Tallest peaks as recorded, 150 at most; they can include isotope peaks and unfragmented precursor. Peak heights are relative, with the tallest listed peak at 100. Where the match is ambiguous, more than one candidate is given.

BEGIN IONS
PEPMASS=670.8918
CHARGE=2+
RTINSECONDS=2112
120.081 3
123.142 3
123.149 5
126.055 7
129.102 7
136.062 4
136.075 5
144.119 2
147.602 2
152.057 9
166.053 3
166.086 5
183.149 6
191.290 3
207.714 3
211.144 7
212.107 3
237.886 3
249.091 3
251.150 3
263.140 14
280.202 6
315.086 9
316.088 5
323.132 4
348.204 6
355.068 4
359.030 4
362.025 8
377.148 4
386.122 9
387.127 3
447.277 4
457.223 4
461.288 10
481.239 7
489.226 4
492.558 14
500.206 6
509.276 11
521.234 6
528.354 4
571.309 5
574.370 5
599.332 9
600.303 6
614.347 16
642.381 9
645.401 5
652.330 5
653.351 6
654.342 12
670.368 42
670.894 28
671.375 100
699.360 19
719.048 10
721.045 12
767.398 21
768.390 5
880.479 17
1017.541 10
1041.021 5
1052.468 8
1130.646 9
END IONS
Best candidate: LPLHIASKKGNY [99%]
PTMs: none | Chemical formula: C62H101N17O16 | Theoretical neutral mass: 1339.7612 Da | Error: +5.8 ppm | Matched intensity: 23% | Bonds covered: 7 of 11 | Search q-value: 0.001 | Protein: Ankyrin repeat and SOCS box protein 2 (ASB2, Q96Q27) | Position in protein: 339-350 | Taxon: Homo sapiens | Measured neutral mass: 1339.769 Da | Order not fixed by the main ion series: S7-K8, K9-Y12
Interpreted peaks: y7 (767.398), y8 (880.479), y11^2+ (614.347), y9^2+ (509.276), b4 (461.288), y9 (1017.541), y10 (1130.646), b2 (211.144), y4 (481.239), a2 (183.149), int(PLH) (348.204), b5 (574.370), b6 (645.401), imm(Y) (136.075)

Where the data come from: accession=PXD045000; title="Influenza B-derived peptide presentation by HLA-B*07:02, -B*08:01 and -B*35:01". The origin of the sample is Homo sapiens. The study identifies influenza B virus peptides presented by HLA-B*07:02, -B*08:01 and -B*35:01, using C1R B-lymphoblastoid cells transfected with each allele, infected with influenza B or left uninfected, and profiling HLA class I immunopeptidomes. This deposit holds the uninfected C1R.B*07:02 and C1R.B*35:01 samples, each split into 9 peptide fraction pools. Conditions of this sample: strain: C1R.B*35:01; material: B-lymphoblastoid cells; genotype: transfected with HLA-B*35:01; treatment: uninfected; extract: HLA class I peptides immunopurified with W6/32 antibody; fraction: pool 5. The experiment did not involve protease digestion of the sample. Acquisition was done on Q Exactive.